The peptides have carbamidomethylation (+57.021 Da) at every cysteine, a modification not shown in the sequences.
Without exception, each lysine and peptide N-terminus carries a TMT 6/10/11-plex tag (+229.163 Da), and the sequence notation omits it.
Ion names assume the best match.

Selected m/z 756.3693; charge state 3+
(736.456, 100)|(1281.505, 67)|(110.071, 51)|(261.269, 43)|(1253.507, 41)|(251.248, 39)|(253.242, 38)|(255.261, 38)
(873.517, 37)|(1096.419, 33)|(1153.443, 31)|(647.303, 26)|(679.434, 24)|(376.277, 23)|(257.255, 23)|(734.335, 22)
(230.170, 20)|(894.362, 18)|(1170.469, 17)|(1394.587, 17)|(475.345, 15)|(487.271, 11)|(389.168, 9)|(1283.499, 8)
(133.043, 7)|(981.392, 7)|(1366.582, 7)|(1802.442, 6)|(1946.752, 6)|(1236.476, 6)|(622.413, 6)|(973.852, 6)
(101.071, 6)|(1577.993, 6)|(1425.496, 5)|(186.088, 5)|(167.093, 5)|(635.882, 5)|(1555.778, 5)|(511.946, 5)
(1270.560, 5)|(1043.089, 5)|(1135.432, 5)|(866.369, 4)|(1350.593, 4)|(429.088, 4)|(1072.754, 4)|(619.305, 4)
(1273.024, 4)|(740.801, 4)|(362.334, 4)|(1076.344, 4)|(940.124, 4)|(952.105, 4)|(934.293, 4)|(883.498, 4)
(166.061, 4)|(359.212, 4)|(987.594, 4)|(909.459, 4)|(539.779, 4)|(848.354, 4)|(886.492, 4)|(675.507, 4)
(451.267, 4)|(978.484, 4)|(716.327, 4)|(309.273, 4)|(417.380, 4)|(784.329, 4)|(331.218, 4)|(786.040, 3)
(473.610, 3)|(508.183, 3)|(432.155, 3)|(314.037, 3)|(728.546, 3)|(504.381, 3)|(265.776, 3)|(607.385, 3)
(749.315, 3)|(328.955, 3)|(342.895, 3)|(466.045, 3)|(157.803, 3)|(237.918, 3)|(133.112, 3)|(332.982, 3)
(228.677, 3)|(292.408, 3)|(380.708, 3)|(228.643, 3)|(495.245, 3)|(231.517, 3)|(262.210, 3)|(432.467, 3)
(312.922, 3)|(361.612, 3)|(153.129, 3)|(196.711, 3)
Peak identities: 101.071: Q immonium | 110.071: H immonium | 133.043: C(cam) immonium | 186.088: int(GQ) | 230.170: whole tag | 331.218: a1+ | 359.212: b1+ | 376.277: y1+ | 475.345: y2+ | 487.271: b3+ | 619.305: a4+ | 622.413: y3+ | 647.303: b4+ | 679.434: y4+ | 716.327: b5-H2O+ | 734.335: b5+ | 736.456: y5+ | 866.369: a6+ | 873.517: y6+ | 894.362: b6+ | 981.392: b7+ | 1096.419: b8+ | 1135.432: b9-H2O+ | 1153.443: b9+ | 1253.507: a10+ | 1281.505: b10+ | 1394.587: b11+
Peptide candidates:
1. EGACSCSDGQIHGGFVK, probability 99%
Chemical formula: C89[13C]8H153N25[15N]2O31S2
Mass error: -0.7 ppm
Share of listed intensity explained: 56%
Backbone bonds with an ion: 15 of 16
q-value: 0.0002

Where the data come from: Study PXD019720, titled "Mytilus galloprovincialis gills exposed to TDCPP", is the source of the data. Taxon: Mytilus galloprovincialis. Sample conditions: run type: fraction series; material: gills; mixed conditions: control, solvent control (acetone) and TDCPP 10 µg/L at 7 and 28 days; extract: high pH reversed-phase peptide fraction; fraction: fraction 7. Proteins were proteolysed with trypsin. Spectra were acquired on LTQ Orbitrap Elite.